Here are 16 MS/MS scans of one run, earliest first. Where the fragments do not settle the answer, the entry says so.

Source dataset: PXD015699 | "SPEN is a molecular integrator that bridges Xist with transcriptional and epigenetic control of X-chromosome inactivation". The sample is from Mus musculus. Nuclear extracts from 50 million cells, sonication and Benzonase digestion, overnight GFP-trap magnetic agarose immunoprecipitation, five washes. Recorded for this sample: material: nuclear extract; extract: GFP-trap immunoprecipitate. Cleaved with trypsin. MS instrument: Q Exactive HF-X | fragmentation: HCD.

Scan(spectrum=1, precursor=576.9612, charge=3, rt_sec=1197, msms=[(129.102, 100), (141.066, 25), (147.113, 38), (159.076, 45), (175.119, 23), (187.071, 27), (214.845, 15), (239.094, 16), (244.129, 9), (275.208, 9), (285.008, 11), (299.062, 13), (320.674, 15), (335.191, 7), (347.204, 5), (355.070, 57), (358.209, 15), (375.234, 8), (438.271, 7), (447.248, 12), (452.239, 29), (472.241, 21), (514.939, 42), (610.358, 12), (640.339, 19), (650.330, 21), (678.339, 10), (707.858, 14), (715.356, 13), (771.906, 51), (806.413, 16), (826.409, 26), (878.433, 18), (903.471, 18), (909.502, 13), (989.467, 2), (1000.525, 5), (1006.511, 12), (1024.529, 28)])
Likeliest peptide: GEPEREKPGVESMRK (confidence 90%)
Chemical formula: C71H121N23O25S; Calculated mass: 1727.8625 Da; Matched intensity: 52%; Stretches of unproven order: G1-E2, P3-K7, G9-V10, E11-R14
Interpreted peaks:
* 147.113 = y(1)+
* 650.330 = y(5)+
* 806.413 = y(7)+
* 903.471 = y(8)+
* 452.239 = y(8)++
* 771.906 = y(13)++
* 514.939 = y(13)+++
* 187.071 = b(2)+
* 826.409 = b(7)+
* 129.102 = y(1)-H2O+
* 159.076 = a(2)+
* 640.339 = int(PEREK)
Further peaks fit a co-eluting peptide: KDDAITAYKK/2 at m/z 576.82, with b(2)+ 244.129, y(2)+ 275.208, y(3)+ 438.271, y(5)+ 610.358, y(8)+ 909.502, y(9)+ 1024.529

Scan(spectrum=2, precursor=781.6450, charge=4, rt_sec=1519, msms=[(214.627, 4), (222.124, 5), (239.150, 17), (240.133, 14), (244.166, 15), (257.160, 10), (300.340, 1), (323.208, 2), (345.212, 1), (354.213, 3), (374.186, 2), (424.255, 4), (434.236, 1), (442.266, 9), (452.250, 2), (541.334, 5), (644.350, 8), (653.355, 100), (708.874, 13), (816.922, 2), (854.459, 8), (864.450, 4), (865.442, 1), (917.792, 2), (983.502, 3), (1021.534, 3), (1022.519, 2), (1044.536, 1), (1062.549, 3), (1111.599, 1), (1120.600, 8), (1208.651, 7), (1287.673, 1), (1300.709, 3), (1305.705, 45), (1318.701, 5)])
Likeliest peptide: not identified

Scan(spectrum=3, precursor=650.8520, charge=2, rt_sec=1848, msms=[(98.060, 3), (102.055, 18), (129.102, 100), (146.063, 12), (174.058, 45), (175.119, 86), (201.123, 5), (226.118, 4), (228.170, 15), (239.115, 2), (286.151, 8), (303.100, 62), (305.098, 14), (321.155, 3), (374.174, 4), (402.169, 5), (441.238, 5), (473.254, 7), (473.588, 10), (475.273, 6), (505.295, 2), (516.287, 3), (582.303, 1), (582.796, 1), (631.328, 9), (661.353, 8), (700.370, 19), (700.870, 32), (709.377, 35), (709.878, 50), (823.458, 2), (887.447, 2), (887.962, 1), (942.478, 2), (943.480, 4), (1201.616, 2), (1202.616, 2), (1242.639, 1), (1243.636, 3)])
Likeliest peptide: unidentified

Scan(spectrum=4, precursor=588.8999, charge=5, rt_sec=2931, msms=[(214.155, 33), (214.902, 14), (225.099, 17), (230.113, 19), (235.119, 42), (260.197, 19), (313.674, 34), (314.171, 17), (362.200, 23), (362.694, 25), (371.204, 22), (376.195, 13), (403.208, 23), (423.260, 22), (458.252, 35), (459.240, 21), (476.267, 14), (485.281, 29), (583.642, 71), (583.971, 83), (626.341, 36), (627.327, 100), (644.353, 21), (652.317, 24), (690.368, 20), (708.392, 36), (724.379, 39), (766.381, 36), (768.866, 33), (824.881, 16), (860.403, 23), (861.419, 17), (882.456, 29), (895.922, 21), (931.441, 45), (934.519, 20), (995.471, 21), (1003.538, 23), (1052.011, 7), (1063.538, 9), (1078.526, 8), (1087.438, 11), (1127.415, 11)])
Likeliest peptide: not identified

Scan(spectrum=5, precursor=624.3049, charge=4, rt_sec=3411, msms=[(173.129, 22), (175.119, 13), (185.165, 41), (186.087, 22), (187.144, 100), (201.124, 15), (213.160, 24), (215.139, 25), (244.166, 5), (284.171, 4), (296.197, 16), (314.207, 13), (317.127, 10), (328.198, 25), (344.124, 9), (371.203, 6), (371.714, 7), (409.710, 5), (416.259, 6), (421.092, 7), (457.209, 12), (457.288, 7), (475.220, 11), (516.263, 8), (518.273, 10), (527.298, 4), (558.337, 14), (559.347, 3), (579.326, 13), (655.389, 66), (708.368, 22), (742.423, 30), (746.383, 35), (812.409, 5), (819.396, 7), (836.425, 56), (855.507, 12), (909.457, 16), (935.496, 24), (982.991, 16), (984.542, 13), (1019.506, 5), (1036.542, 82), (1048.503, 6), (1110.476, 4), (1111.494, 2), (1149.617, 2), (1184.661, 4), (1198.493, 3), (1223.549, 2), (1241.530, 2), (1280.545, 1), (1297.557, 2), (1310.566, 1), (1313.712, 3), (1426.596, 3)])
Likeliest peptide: no reliable match
Some peaks fit a peptide that may have been co-isolated: VITVQEYLQR/2 at m/z 624.85, with y(1)+ 175.119, b(2)+ 213.160, b(3)+ 314.207, y(3)+ 416.259, y(4)+ 579.326, y(5)+ 708.368, y(6)+ 836.425, y(7)+ 935.496, y(8)+ 1036.542

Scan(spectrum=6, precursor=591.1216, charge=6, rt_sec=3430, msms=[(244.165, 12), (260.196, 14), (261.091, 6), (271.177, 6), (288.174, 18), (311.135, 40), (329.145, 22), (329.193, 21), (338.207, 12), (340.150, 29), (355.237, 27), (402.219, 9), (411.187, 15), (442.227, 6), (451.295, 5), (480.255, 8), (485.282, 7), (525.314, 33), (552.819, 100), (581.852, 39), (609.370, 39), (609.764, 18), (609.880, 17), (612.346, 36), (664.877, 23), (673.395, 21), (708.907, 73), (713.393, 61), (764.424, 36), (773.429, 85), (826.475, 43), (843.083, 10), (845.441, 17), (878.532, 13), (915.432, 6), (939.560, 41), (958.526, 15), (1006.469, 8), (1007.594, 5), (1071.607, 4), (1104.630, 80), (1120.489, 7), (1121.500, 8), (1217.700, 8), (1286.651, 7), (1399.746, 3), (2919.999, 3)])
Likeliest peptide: no peptide assigned
Some peaks fit a peptide that may have been co-isolated: QLLLTSPVPGR/2 at m/z 590.86, with y(3)+ 329.193, b(3)+ 355.237, y(5)+ 525.314, y(6)+ 612.346, y(7)+ 713.393, y(8)+ 826.475, y(9)+ 939.560

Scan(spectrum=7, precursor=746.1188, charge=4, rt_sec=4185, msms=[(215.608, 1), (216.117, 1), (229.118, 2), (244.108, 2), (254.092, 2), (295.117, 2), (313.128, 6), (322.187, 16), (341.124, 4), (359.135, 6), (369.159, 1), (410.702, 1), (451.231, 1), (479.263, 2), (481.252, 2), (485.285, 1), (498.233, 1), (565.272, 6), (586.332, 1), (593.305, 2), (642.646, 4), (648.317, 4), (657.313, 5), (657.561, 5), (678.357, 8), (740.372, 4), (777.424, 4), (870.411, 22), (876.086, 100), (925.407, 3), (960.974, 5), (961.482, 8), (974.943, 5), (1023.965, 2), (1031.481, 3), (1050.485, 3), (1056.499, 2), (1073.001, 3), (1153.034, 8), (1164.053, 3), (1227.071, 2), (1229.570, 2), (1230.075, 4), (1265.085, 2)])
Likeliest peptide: unidentified

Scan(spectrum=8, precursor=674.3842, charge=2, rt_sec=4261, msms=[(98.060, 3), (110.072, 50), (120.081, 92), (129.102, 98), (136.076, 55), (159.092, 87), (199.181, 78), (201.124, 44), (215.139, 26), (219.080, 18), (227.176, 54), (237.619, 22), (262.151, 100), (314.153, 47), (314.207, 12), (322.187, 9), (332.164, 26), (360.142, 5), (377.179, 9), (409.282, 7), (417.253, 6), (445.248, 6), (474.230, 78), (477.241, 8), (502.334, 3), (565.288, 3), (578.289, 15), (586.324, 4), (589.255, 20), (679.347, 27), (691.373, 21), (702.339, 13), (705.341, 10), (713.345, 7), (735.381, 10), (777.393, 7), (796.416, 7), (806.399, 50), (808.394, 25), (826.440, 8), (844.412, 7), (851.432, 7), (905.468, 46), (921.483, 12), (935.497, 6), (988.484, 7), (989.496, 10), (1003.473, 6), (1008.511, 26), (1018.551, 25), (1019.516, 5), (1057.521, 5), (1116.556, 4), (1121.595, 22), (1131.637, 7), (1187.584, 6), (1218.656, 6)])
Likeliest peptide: LILSLEGGYNLR (confidence 90%)
Chemical formula: C61H102N16O18; Calculated mass: 1346.7558 Da; Matched intensity: 23%; Stretches of unproven order: G7-R12
Interpreted peaks:
* 679.347 = y(6)+
* 808.394 = y(7)+
* 921.483 = y(8)+
* 1008.511 = y(9)+
* 1121.595 = y(10)+
* 227.176 = b(2)+
* 409.282 = b(4)-H2O+
* 199.181 = a(2)+
* 314.207 = int(ILS)
* 136.076 = imm. Y
Further peaks fit a co-eluting peptide: MSLLVDLTNTSR/2 at m/z 675.36, with b(2)+ 219.080, y(2)+ 262.151, b(3)+ 332.164, b(4)+ 445.248, y(4)+ 477.241, y(5)+ 578.289, y(6)+ 691.373, y(7)+ 806.399, y(8)+ 905.468, y(9)+ 1018.551, y(10)+ 1131.637

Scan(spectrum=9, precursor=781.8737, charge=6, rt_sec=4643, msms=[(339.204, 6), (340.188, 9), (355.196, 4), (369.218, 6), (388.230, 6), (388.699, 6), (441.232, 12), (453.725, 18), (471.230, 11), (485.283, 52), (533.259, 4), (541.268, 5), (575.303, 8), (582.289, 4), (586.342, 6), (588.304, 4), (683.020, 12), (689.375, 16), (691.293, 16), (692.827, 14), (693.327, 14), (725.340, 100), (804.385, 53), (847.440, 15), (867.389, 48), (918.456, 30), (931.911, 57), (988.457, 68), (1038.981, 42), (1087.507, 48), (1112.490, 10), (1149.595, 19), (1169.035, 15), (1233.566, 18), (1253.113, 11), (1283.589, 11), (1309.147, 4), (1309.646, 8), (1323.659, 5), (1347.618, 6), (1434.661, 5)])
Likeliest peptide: unassigned

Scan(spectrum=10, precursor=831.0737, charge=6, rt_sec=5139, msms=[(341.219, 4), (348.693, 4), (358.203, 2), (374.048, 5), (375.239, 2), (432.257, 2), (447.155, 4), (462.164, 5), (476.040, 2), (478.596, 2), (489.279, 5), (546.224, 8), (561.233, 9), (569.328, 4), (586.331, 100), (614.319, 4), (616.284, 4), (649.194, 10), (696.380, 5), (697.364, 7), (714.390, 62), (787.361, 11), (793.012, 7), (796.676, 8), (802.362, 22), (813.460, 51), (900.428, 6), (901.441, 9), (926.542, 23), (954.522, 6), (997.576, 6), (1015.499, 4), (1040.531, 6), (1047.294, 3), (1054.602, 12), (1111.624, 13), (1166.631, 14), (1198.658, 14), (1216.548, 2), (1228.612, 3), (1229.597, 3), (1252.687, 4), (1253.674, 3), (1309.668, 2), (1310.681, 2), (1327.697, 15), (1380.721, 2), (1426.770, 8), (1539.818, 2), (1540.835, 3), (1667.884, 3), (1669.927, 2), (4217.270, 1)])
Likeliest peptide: no reliable match

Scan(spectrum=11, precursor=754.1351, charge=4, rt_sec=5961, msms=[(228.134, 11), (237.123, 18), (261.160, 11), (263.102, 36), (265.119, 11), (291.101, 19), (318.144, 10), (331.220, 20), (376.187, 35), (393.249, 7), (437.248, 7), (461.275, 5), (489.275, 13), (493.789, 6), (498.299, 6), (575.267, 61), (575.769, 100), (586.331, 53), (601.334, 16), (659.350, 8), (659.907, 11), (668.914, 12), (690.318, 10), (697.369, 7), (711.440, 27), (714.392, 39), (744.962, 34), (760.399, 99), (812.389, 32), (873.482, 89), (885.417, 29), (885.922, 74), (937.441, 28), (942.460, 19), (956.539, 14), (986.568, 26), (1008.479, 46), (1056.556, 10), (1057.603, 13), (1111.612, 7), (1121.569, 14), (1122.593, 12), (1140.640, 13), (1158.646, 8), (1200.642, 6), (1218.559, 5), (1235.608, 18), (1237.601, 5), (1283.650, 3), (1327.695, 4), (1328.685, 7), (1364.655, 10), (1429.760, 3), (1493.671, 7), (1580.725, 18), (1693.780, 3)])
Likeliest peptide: no peptide assigned

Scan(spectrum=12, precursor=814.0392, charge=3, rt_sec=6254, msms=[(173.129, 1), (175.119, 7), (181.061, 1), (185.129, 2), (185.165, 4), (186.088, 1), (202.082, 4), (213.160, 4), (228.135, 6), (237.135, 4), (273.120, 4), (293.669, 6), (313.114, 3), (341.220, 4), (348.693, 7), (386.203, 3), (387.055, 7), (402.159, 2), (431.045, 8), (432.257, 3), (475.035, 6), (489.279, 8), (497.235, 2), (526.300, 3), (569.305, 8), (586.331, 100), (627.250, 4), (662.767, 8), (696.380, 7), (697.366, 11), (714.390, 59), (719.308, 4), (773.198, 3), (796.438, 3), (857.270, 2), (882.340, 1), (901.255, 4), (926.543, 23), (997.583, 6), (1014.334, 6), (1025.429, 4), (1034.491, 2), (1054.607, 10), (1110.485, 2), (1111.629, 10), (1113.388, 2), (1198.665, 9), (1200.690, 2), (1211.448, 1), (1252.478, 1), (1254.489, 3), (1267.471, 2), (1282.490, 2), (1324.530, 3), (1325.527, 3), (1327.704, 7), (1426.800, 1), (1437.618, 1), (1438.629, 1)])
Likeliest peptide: unknown

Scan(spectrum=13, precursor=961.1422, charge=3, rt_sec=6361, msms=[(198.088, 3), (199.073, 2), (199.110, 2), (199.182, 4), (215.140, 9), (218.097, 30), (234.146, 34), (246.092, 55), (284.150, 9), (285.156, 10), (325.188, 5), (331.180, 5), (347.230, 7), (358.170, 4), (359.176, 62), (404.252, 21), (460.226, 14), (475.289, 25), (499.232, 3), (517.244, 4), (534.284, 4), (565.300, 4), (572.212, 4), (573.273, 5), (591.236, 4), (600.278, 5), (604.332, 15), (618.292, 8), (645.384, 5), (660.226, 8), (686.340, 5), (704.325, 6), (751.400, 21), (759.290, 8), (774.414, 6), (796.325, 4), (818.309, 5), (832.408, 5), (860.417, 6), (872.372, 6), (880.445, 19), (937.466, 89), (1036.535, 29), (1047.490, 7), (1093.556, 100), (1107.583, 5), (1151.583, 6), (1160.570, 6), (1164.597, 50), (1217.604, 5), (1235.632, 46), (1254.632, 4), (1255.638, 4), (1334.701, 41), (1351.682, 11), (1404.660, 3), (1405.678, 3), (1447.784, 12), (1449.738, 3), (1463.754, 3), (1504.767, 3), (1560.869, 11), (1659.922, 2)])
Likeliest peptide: no peptide assigned

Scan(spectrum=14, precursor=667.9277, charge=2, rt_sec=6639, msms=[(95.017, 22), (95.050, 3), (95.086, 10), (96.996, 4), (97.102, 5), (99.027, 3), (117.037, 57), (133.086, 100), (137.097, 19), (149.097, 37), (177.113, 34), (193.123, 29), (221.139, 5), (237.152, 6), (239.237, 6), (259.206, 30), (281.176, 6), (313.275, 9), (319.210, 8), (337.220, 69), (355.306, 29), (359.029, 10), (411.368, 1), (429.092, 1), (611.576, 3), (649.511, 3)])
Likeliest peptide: no reliable match

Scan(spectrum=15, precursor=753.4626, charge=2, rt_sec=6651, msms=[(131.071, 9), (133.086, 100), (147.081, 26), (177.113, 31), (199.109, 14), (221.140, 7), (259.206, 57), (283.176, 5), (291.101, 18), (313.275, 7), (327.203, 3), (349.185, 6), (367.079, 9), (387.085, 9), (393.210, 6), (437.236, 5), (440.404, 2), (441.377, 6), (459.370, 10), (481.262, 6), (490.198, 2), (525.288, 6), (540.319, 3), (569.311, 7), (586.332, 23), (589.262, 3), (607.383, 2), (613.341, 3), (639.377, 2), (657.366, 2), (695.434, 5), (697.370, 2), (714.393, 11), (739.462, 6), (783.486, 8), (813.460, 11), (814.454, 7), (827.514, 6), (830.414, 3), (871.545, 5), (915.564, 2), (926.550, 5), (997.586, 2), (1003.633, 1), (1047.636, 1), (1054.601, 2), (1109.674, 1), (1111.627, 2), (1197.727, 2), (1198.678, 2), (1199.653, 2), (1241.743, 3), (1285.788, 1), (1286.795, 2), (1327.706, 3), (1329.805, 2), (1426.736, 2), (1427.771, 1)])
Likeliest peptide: not identified

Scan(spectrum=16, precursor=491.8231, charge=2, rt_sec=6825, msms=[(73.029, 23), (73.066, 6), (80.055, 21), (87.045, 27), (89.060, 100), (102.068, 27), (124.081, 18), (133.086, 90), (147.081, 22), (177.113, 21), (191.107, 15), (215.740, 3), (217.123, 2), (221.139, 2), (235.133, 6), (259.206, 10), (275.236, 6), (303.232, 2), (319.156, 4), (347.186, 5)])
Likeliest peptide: none found